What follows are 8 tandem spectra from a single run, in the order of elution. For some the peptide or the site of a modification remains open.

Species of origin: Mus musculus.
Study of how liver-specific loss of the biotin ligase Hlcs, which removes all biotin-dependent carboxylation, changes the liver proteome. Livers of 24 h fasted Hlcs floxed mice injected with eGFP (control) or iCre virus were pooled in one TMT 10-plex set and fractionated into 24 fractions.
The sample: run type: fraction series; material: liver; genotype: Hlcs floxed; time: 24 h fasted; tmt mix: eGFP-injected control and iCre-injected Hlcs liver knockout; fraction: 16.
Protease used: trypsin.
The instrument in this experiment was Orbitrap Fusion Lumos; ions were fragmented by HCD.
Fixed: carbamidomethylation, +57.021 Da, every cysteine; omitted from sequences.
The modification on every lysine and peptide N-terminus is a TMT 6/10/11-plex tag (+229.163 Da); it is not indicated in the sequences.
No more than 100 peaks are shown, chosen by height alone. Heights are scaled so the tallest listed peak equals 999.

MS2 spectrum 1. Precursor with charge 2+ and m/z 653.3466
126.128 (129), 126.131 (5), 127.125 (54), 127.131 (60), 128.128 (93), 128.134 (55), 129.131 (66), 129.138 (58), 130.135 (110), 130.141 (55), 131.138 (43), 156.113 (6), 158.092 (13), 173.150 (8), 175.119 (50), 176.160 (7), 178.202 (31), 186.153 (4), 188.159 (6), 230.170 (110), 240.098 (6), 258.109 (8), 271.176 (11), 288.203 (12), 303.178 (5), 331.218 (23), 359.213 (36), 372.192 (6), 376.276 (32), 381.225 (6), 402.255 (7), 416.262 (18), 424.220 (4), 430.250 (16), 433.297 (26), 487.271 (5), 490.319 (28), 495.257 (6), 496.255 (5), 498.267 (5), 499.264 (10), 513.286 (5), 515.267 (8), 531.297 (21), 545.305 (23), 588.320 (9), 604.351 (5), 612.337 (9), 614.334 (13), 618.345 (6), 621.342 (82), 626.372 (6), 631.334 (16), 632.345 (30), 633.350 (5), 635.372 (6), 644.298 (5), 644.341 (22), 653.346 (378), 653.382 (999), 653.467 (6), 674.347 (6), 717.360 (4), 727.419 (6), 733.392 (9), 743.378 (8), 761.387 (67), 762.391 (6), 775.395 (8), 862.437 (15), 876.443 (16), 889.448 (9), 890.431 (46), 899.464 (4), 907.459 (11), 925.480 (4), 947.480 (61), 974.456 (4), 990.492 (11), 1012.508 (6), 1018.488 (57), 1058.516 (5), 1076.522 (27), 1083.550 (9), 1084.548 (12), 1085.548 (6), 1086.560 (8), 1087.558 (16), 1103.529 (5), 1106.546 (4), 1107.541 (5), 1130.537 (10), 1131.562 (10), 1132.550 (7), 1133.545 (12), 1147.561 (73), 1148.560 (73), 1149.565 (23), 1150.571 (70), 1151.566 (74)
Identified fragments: y1 175.12; y2 288.20; y3 416.26; y6 775.40; y7 876.44; y8 947.48; b1 359.21; b2 430.25; b3 531.30; b6 890.43; b7 1018.49; y1-NH3 158.09; y2-NH3 271.18; b3-H2O 513.29; a1 331.22; a2 402.26; a6 862.44; a7 990.49; precursor-H2O++ 644.34; precursor++ 653.35; cleaved tag 230.17; reporter ion 126.13; reporter ion 126.13; reporter ion 127.13; reporter ion 127.13; reporter ion 128.13; reporter ion 128.13; reporter ion 129.13; reporter ion 129.14; reporter ion 130.14; reporter ion 130.14; reporter ion 131.14
ID: EATEETQLR (prob. 0.45) or EATEEQTLR (prob. 0.05)
Two adjacent residues could be the other way round.

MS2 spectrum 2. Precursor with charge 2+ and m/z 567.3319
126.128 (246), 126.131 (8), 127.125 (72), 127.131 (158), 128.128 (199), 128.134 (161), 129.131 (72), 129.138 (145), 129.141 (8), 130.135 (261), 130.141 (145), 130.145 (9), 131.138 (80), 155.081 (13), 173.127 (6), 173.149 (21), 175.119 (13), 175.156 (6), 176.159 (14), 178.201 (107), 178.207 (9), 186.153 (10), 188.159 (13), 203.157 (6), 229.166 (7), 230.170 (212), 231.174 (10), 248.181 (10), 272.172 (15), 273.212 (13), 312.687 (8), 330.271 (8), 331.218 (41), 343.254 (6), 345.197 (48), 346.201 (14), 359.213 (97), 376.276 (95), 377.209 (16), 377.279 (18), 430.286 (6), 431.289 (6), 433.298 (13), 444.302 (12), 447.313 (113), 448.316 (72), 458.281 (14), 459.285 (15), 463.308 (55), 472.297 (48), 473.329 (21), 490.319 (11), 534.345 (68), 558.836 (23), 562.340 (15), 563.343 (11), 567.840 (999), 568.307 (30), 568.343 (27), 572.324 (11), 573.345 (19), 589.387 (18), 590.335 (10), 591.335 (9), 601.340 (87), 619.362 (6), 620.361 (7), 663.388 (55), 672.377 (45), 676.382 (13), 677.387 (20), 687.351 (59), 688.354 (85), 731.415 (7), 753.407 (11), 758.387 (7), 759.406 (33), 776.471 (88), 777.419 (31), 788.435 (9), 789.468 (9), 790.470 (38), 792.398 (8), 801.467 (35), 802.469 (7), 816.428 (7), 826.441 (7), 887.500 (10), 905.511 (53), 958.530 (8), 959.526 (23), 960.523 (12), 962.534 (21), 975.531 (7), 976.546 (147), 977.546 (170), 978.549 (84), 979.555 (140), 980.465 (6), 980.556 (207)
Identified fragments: y1 376.28; y2 433.30; y3 562.34; y4 619.36; y6 789.47; b1 345.20; b4 572.32; b6 758.39; cleaved tag 230.17; reporter ion 126.13; reporter ion 126.13; reporter ion 127.13; reporter ion 127.13; reporter ion 128.13; reporter ion 128.13; reporter ion 129.13; reporter ion 129.14; reporter ion 129.14; reporter ion 130.14; reporter ion 130.14; reporter ion 130.15; reporter ion 131.14; cleaved tag iso1 231.17; b1 iso1 346.20; y1 iso1 377.28; y3 iso1 563.34
ID: DGIGEGK (prob. 0.30) or DIGGEGK (prob. 0.10)
Two adjacent residues could be the other way round.

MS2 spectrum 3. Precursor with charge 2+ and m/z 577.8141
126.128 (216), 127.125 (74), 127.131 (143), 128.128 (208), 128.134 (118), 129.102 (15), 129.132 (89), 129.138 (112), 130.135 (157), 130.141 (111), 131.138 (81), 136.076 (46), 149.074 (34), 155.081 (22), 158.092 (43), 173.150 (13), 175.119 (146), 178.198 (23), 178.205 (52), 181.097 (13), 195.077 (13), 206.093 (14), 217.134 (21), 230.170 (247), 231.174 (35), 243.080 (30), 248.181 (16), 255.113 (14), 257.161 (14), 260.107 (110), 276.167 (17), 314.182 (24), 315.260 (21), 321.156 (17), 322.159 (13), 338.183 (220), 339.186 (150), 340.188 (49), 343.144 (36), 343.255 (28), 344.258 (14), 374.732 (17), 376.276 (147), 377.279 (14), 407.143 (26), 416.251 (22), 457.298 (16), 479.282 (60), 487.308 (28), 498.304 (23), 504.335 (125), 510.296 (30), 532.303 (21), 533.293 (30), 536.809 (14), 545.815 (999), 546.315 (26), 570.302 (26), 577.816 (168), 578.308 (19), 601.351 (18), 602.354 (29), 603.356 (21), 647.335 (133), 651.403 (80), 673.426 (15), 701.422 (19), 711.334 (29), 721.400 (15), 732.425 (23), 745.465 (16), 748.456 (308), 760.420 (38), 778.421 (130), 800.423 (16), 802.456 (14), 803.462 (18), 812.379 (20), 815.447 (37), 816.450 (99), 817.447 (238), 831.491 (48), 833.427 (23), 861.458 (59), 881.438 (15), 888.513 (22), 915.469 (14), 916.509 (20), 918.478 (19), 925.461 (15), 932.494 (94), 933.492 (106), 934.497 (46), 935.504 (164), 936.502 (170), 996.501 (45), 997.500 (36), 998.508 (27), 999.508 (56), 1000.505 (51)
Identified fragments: y1 175.12; y6 721.40; y7 778.42; b4 711.33; b6 881.44; y1-NH3 158.09; y2-NH3 257.16; y3-NH3 314.18; b3-CH4SO 533.29; b4-CH4SO 647.34; b5-CH4SO 760.42; b7-CH4SO 916.51; precursor-CH4SO++ 545.82; precursor++ 577.82; imm Y 136.08; cleaved tag 230.17; reporter ion 126.13; reporter ion 127.13; reporter ion 127.13; reporter ion 128.13; reporter ion 128.13; reporter ion 129.13; reporter ion 129.14; reporter ion 130.14; reporter ion 130.14; reporter ion 131.14; cleaved tag iso1 231.17; precursor-CH4SO++ iso1 546.32
ID: M(+15.99)GYNIGVR (prob. 0.85)
Mods: oxidation on M1 | Protein: Trafficking protein particle complex subunit 3 (Trappc3, O55013)

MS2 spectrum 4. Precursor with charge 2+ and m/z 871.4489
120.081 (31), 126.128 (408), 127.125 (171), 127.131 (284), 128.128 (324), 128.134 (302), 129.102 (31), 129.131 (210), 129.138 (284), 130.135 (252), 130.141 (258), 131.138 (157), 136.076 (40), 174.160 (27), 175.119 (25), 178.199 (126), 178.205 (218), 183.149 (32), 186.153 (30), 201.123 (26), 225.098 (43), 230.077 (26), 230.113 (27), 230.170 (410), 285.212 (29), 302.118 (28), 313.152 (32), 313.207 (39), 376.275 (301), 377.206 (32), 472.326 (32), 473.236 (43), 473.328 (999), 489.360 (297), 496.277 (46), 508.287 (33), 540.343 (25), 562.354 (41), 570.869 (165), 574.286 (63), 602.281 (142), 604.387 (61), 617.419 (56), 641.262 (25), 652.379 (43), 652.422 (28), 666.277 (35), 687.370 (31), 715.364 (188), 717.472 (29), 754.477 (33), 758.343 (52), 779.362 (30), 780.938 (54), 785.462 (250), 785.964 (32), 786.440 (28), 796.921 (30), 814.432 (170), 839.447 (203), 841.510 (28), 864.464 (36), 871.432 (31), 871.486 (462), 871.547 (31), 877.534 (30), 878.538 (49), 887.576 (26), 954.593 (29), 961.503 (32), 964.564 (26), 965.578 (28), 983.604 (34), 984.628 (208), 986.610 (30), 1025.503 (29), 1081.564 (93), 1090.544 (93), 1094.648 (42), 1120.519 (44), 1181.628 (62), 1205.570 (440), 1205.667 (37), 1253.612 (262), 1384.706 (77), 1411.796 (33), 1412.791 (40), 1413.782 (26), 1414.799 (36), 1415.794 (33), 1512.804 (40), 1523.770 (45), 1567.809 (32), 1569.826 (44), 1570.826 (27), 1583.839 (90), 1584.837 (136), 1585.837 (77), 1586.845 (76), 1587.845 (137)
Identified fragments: y1 376.28; y2 473.33; y5 864.46; y8 1205.67; b1 377.21; b3 666.28; b4 779.36; b6 1025.50; b2-CH4SO 473.24; b3-CH4SO 602.28; b4-CH4SO 715.36; b5-CH4SO 814.43; b6-CH4SO 961.50; b7-CH4SO 1090.54; b8-CH4SO 1205.57; precursor-CH4SO++ 839.45; imm F 120.08; cleaved tag 230.17; reporter ion 126.13; reporter ion 127.13; reporter ion 127.13; reporter ion 128.13; reporter ion 128.13; reporter ion 129.13; reporter ion 129.14; reporter ion 130.14; reporter ion 130.14; reporter ion 131.14
ID: M(+15.99)CEIVFEDPK (prob. 0.99)
Mods: oxidation on M1 | Protein: Bifunctional glutamate/proline--tRNA ligase (Eprs1, Q8CGC7)

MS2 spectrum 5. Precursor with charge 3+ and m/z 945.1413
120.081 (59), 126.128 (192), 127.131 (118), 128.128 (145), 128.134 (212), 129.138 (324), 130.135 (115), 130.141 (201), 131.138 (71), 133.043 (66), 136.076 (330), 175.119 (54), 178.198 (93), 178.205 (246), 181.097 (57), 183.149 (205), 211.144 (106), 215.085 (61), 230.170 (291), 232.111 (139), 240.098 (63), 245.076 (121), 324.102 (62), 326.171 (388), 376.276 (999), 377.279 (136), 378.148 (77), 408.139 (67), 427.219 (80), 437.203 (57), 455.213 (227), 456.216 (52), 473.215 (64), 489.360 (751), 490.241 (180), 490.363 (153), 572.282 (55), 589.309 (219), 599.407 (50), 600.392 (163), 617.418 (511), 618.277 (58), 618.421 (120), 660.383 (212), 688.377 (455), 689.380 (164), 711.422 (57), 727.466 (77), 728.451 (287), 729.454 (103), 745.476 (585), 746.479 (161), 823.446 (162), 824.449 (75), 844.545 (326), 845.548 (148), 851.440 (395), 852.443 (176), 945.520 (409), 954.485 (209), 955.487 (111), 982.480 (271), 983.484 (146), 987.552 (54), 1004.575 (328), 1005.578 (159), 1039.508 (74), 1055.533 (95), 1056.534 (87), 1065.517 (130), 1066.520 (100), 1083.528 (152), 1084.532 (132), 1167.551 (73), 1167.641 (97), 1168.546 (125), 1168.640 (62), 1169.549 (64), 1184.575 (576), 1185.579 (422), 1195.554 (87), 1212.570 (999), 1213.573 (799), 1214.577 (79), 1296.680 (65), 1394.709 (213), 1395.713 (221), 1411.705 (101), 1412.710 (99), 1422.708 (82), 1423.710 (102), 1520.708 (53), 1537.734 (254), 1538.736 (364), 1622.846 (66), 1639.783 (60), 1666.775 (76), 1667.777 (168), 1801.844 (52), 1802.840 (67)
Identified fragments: no ion series assigned
ID: not identified

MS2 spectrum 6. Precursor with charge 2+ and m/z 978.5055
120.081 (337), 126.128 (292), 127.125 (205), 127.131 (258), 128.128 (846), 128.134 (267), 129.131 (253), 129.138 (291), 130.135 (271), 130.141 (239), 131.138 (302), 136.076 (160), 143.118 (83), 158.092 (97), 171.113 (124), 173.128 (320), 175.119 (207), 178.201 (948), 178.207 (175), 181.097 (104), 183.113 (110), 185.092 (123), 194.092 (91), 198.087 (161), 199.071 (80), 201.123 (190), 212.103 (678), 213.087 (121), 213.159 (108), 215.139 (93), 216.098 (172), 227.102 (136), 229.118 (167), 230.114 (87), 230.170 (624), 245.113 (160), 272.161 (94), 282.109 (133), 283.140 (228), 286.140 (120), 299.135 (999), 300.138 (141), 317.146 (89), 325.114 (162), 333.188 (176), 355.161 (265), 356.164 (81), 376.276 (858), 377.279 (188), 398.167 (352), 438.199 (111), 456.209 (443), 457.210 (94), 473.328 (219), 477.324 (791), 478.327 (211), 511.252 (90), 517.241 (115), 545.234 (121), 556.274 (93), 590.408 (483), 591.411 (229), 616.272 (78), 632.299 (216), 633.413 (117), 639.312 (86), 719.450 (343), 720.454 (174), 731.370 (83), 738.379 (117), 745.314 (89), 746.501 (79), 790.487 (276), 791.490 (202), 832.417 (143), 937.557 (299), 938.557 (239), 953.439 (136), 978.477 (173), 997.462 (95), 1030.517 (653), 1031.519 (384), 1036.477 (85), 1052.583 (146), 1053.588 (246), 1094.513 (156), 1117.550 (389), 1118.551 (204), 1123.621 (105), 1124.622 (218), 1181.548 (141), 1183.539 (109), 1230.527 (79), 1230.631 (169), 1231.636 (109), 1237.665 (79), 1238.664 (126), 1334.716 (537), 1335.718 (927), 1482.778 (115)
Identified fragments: no ion series assigned
ID: no reliable match

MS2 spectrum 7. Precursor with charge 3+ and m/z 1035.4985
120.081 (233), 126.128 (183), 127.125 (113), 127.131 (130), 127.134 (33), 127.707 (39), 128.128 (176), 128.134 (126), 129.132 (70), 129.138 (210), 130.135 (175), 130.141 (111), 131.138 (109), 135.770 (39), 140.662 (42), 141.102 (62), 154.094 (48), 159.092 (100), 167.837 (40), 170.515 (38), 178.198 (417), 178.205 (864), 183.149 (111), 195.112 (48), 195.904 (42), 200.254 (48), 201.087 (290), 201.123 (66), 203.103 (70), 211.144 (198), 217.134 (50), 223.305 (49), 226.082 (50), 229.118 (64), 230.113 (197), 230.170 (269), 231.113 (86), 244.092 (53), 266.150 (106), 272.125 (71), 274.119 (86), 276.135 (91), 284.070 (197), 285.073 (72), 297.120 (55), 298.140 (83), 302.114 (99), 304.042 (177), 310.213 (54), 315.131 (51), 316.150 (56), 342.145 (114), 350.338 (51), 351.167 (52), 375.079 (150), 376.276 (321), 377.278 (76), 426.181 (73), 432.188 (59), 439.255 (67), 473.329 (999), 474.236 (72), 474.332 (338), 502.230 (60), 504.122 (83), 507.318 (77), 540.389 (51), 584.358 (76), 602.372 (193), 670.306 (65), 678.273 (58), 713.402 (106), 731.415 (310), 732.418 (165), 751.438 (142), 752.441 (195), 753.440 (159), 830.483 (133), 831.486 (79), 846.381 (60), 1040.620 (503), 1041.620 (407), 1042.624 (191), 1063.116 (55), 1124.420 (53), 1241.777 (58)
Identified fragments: no ion series assigned
ID: no confident match

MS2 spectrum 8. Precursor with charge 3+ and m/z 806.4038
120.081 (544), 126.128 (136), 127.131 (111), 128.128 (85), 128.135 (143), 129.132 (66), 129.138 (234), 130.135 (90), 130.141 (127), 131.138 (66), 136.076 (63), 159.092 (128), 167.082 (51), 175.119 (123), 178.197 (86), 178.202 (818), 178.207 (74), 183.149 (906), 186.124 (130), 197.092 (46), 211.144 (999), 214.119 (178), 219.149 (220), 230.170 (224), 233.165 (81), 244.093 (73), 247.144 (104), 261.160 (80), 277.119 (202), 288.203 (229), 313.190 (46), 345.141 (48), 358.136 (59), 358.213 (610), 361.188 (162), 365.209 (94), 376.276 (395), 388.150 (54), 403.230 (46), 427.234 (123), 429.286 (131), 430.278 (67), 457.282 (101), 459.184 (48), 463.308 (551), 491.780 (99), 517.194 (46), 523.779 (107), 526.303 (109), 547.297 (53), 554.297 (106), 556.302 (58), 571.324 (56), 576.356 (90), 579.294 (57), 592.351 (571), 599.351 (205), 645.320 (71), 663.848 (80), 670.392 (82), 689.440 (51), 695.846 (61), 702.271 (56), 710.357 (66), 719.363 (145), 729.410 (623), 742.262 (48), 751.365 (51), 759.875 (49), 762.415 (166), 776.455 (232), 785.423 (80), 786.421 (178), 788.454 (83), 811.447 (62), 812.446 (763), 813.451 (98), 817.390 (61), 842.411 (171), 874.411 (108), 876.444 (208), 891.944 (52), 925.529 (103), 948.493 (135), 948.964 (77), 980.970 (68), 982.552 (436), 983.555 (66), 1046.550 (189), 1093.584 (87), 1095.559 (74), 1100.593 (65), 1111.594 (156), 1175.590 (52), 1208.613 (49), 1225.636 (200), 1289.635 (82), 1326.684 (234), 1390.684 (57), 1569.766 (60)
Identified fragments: no ion series assigned
ID: unknown